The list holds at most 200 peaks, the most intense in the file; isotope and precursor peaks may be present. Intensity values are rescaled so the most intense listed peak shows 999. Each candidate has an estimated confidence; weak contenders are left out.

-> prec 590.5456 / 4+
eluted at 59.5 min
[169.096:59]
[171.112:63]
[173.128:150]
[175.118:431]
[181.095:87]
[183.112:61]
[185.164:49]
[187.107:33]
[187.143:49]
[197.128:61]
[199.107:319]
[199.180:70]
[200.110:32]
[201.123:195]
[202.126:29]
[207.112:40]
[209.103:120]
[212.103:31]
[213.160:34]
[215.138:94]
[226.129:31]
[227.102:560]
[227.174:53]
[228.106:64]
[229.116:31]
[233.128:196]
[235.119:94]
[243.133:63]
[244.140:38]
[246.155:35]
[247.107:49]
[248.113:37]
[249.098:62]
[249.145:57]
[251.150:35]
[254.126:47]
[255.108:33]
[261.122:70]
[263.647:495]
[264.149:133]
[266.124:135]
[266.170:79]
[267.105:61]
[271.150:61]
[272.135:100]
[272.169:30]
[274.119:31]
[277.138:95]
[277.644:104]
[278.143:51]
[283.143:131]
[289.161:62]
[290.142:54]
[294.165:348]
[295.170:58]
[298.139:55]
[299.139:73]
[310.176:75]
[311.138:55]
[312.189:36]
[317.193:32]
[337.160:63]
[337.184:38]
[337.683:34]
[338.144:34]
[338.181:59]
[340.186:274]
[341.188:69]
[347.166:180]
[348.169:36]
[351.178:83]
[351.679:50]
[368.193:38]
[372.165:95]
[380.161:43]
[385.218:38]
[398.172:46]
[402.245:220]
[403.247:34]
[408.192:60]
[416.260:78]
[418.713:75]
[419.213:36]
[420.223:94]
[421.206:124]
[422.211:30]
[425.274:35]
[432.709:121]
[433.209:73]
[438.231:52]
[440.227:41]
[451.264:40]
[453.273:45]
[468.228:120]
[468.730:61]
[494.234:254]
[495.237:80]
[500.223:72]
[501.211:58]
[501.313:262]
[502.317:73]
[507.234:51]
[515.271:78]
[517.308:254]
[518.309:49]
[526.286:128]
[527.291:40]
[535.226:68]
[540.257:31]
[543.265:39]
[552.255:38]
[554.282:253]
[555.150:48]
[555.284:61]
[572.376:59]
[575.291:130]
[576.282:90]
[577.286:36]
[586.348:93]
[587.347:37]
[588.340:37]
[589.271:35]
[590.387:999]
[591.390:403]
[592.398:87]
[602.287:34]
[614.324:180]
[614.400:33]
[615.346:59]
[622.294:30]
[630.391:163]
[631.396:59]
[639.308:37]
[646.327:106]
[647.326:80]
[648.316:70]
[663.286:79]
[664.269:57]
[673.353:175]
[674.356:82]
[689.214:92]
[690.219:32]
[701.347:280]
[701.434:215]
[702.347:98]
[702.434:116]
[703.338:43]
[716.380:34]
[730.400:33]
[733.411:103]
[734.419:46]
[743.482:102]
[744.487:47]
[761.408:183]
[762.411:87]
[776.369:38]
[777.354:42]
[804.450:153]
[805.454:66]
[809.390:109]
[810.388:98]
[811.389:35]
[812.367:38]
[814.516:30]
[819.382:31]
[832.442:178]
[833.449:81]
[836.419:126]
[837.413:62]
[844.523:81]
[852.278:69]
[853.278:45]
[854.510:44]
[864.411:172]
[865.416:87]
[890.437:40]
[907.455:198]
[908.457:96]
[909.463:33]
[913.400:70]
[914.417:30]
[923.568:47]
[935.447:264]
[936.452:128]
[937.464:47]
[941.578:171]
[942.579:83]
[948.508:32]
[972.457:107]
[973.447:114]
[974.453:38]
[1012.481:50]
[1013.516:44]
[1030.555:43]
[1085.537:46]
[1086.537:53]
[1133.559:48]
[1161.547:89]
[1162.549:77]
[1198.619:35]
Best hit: RHPYFYAPELLYYAHQYK
ID confidence: firm
PTMs: none
Theoretical neutral mass: 2358.1586 Da
Precursor mass error: -2.2 ppm
Cleavages seen: 13 of 17
Residues the ladder does not order: R1-H2, P3-Y4, P8-E9, Y17-K18
Annotation: 310.176 [y2]; 438.231 [y3]; 575.291 [y4]; 646.327 [y5]; 809.390 [y6]; 972.457 [y7]; 1085.537 [y8]; 1198.619 [y9]; 294.165 [b2]; 554.282 [b4]; 277.644 [b4^2]; 701.347 [b5]; 351.178 [b5^2]; 864.411 [b6]; 432.709 [b6^2]; 935.447 [b7]; 468.228 [b7^2]; 1161.547 [b9]; 420.223 [y3-H2O]; 421.206 [y3-NH3]; 277.138 [b2-NH3]; 187.107 [b3-H2O^2]; 266.170 [a2]; 526.286 [a4]; 673.353 [a5]; 836.419 [a6]; 907.455 [a7]; 298.139 [internal APE]; 337.160 [internal AHQ]; 340.186 [internal PEL]; 372.165 [internal YAH]; 398.172 [internal YYA]; 408.192 [internal PYF]; 500.223 [internal YAHQ]; 535.226 [internal YYAH]; 278.143 [b4^2 13C]; 295.170 [b2 13C]; 341.188 [internal PEL 13C]; 351.679 [b5^2 13C]; 422.211 [y3-NH3 13C]; 433.209 [b6^2 13C]; 468.730 [b7^2 13C]; 527.291 [a4 13C]; 555.284 [b4 13C]; 647.326 [y5 13C]; 674.356 [a5 13C]; 702.347 [b5 13C]; 810.388 [y6 13C]; 811.389 [y6 13C2]; 865.416 [b6 13C]; 908.457 [a7 13C]; 909.463 [a7 13C2]; 936.452 [b7 13C]; 1086.537 [y8 13C]; 1162.549 [b9 13C]

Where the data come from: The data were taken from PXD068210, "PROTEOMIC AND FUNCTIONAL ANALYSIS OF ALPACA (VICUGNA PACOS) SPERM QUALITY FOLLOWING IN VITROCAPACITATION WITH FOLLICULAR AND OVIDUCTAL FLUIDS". The sample analysed here came from Vicugna pacos. Experimental condition: material: follicular fluid; time: preovulatory (7-9 mm follicles). Proteins were proteolysed with trypsin. Peptides were fragmented with HCD and the spectra were recorded on Q Exactive.